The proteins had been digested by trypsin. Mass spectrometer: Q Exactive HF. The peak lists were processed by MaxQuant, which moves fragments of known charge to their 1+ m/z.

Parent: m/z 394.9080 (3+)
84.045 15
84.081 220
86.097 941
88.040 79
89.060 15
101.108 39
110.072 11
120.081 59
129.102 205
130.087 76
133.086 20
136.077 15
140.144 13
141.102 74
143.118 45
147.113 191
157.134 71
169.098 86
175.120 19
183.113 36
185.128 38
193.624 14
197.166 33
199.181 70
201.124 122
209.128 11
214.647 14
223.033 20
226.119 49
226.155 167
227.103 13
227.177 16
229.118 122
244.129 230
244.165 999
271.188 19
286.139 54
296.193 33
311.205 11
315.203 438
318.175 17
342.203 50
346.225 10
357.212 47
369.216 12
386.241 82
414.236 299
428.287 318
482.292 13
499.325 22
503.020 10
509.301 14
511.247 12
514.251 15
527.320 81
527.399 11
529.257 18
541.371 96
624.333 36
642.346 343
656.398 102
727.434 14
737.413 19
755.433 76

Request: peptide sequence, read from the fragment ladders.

The 3+ precursor at m/z 394.9080 corresponds to a neutral mass of 1181.702 Da.

y ions read from the C-terminal end; the starting point is water plus a proton (19.018):
y1 147.113: +128.095 = K
y2 244.165: +97.052 = P
y3 315.203: +71.038 = A
y4 428.287: +113.084 = L/I
y5 541.371: +113.084 = L/I
y6 656.398: +115.027 = D
Mass difference, last y ion to MH+: 526.31 = an unresolved gap

The b-ion series, read from the N-terminus, with a start of 1.007 (one proton):
b2 244.129: +243.122 = a gap, perhaps D + K, or R + S
b4 414.236: +170.107 = a gap, perhaps A + V, or G + L/I
b5 527.320: +113.084 = L/I
b6 642.346: +115.026 = D
b7 755.433: +113.087 = L/I

These singly charged ions give only part of the sequence: (243.122 Da)(170.107 Da)LDLLAPK. Mass does not tell L from I, so L stands for either.

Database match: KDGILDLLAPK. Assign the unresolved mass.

KD weighs 243.122, for the gap of 243.122.
GI weighs 170.106, for the gap of 170.107.
Total: 1181.702 Da calculated, 1181.702 Da from the precursor.

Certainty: 99%
Assignments:
mz,ion
147.113,y1
244.165,y2
315.203,y3
428.287,y4
214.647,y4^2
541.371,y5
271.188,y5^2
656.398,y6
244.129,b2
414.236,b4
527.320,b5
642.346,b6
755.433,b7
129.102,y1-H2O
130.087,y1-NH3
226.155,y2-H2O
226.119,b2-H2O
227.103,b2-NH3
624.333,b6-H2O
737.413,b7-H2O
369.216,b7-H2O^2
101.108,a1
386.241,a4
499.325,a5
727.434,a7
141.102,int(AP-CO)
157.134,int(LA-CO)
169.098,int(AP)
185.128,int(LA)
199.181,int(IL-CO)
201.124,int(LD-CO)
227.177,int(IL)
229.118,int(LD)
286.139,int(DGI)
342.203,int(ILD)
84.081,imm. K-NH3
86.097,imm. L/I
88.040,imm. D